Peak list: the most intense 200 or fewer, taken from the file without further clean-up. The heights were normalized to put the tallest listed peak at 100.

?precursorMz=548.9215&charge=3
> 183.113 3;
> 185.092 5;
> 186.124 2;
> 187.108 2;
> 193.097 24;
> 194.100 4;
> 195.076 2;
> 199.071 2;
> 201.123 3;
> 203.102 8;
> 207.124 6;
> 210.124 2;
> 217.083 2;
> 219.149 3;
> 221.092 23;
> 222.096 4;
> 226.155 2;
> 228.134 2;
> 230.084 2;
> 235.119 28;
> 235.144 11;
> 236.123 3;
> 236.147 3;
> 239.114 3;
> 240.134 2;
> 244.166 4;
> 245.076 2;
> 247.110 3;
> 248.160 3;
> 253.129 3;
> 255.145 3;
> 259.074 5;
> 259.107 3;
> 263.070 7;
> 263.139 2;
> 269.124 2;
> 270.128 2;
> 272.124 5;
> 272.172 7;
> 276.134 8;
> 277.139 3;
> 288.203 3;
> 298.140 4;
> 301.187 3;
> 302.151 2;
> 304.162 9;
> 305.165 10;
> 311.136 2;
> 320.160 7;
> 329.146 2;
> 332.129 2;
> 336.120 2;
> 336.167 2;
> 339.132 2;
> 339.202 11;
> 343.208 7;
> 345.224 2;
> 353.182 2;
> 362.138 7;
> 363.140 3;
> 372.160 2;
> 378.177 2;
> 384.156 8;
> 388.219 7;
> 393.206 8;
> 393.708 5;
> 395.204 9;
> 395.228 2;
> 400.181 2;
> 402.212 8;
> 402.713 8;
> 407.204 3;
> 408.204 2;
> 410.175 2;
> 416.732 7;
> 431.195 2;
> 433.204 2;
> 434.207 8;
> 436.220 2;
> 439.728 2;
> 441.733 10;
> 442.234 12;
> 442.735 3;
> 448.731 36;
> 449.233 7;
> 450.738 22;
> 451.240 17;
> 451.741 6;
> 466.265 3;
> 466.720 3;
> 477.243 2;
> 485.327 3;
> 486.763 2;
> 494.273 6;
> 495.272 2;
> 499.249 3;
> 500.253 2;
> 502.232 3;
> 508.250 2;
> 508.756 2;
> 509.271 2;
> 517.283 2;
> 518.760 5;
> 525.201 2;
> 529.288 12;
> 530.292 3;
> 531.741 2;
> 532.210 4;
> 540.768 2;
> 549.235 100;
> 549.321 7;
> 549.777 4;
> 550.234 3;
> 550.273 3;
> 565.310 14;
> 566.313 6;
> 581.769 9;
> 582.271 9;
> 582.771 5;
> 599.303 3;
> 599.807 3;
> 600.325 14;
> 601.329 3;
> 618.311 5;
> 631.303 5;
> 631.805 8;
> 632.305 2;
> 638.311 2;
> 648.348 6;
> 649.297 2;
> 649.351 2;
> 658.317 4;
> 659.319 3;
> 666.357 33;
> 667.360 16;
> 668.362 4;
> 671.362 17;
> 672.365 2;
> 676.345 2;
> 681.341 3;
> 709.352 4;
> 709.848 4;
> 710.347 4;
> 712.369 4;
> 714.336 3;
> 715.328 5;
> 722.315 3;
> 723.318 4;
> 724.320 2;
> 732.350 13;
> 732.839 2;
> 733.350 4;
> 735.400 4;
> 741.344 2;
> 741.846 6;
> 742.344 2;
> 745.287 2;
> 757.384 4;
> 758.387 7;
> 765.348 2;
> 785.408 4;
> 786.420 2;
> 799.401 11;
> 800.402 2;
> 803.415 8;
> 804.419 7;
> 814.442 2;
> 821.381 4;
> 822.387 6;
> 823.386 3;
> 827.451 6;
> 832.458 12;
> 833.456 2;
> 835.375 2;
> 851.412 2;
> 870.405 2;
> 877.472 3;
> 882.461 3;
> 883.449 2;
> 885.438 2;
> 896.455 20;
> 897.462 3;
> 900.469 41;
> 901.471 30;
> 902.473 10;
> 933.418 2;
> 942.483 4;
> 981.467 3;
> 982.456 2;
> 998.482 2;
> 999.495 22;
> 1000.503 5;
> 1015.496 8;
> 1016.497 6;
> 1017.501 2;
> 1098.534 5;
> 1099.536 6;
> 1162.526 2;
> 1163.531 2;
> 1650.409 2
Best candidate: YGYVM[Oxidation]DPHTAVGYR
Assignment confidence: 0.99
PTMs: oxidation on M5; Formula: C74H105N19O22S; Calculated mass: 1643.7402 Da; Precursor mass error: +1.5 ppm; Matched intensity: 40%; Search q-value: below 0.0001; Organism: Chlorobaculum tepidum; Observed mass: 1643.743 Da
Interpreted peaks: 193.097 (a2); 194.100 (a2 isotope); 221.092 (b2); 222.096 (b2 isotope); 228.134 (AVG internal); 320.160 (GYV internal); 336.167 (PHT internal); 362.138 (VM[Oxidation]D internal); 363.140 (VM[Oxidation]D internal isotope); 378.177 (y3-NH3); 384.156 (b3); 393.206 (y7-H2O++); 393.708 (y7-H2O++ isotope); 395.204 (y3); 402.212 (y7++); 402.713 (y7++ isotope); 407.204 (PHTA internal); 410.175 (YVM[Oxidation] internal); 441.733 (y8-H2O++); 450.738 (y8++); 451.240 (y8++ isotope); 451.741 (y8++ 2nd isotope); 477.243 (y4-NH3); 494.273 (y4); 495.272 (y4 isotope); 499.249 (y9-H2O++); 508.250 (y9++); 508.756 (y9++ isotope); 525.201 (YVM[Oxidation]D internal); 565.310 (y5); 566.313 (y5 isotope); 581.769 (y10++); 582.271 (y10++ isotope); 582.771 (y10++ 2nd isotope); 599.303 (y11-CH4SO++); 599.807 (y11-CH4SO++ isotope); 631.303 (y11++); 631.805 (y11++ isotope); 632.305 (y11++ 2nd isotope); 648.348 (y6-H2O); 649.351 (y6-H2O isotope); 666.357 (y6); 667.360 (y6 isotope); 668.362 (y6 2nd isotope); 709.352 (y13-CH4SO++); 709.848 (y13-CH4SO++ isotope); 710.347 (y13-CH4SO++ 2nd isotope); 732.839 (y13-NH3++); 741.344 (y13++); 745.287 (b6); 785.408 (y7-H2O); 803.415 (y7); 804.419 (y7 isotope); 882.461 (y8-H2O); 883.449 (y8-NH3); 900.469 (y8); 901.471 (y8 isotope); 902.473 (y8 2nd isotope); 1015.496 (y9); 1016.497 (y9 isotope); 1017.501 (y9 2nd isotope); 1098.534 (y10-CH4SO); 1099.536 (y10-CH4SO isotope); 1162.526 (y10); 1163.531 (y10 isotope)
Apparently also in the isolation window: TTPSM[Oxidation]VAFTK, charge 2, m/z 549.78; its peaks: 203.102 (b2); 248.160 (y2); 395.228 (y3); 466.265 (y4); 712.369 (y6); 799.401 (y7); 896.455 (y8)

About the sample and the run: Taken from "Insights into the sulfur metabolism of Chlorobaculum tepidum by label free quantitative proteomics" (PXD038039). The sample was prepared from Chlorobaculum tepidum TLS. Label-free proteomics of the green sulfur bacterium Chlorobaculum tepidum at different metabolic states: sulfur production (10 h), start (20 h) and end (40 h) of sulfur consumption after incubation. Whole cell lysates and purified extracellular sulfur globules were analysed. Sample details: material: whole cell lysate; time: 20 hours post incubation. The digest was prepared with trypsin. How were the ions fragmented? By HCD.